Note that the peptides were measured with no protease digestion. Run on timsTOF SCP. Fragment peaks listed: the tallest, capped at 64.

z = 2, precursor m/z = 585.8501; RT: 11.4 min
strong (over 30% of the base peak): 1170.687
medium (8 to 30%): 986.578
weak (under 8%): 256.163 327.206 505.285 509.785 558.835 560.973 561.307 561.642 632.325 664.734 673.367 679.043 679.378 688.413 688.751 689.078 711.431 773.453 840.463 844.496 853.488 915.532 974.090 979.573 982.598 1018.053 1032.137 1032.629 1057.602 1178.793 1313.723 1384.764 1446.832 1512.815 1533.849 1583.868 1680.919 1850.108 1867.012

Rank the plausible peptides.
{"LAAAAGKQELAK": "high"}

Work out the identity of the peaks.
256.163: b3; 327.206: b4; 711.431: b8; 773.453: y7; 840.463: b9; 844.496: y8; 915.532: y9; 986.578: y10; 1057.602: y11; 1170.687: parent

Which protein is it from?
Somatostatin (SST, P61278), residues 39 to 50.

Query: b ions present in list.
b3, b4, b8 and b9.

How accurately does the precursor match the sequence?
Calculation gives m/z 585.8457, hence an error of +7.5 ppm.

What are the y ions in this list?
y7, y8, y9, y10 and y11.